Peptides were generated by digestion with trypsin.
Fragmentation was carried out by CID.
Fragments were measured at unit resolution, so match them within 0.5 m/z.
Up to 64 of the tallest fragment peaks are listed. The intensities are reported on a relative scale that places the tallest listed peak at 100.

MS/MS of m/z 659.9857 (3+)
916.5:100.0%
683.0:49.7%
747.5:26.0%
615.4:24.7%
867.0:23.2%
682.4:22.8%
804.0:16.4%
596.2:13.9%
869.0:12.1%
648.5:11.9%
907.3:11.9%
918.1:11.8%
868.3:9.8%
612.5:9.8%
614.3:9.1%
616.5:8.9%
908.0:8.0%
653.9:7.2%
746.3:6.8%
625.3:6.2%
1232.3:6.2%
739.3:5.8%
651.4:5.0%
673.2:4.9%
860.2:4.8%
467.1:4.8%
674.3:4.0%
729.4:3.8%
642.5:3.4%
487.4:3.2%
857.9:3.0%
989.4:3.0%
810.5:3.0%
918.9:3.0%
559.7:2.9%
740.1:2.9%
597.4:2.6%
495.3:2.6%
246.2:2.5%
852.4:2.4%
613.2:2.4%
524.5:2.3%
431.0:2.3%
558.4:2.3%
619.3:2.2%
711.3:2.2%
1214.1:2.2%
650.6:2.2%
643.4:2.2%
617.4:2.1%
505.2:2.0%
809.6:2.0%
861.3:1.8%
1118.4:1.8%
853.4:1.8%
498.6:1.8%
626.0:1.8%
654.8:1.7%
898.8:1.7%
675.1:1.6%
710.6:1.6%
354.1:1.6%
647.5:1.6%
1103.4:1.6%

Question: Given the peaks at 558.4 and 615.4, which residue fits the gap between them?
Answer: Here the gap is 57.0, a match for glycine (G) with its residue mass of 57.0.

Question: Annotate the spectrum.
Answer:
246.2,y(2)
487.4,y(4)
558.4,y(5)
615.4,y(6)
625.3,y(11)(2+)
683.0,y(12)(2+)
747.5,y(13)(2+)
804.0,y(14)(2+)
868.3,y(15)(2+)
614.3,b(5)
1118.4,b(9)
559.7,b(9)(2+)
1232.3,b(10)
682.4,b(11)(2+)
810.5,b(14)(2+)
867.0,b(15)(2+)
916.5,b(16)(2+)
467.1,b(4)-H2O
596.2,b(5)-H2O
857.9,b(15)-H2O(2+)
907.3,b(16)-H2O(2+)
616.5,y(6) M+1

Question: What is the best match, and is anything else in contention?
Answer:
1) EIELEDPYENMGAQLVK (high, 99%)

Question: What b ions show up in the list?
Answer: b5, b9, b10, b11, b14, b15 and b16.

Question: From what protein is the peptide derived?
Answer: Chaperonin GroEL (groEL, A0A1M5YVS5, Butyrivibrio fibrisolvens), residues 58 to 74.

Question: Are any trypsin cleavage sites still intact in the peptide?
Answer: Missed sites: 0.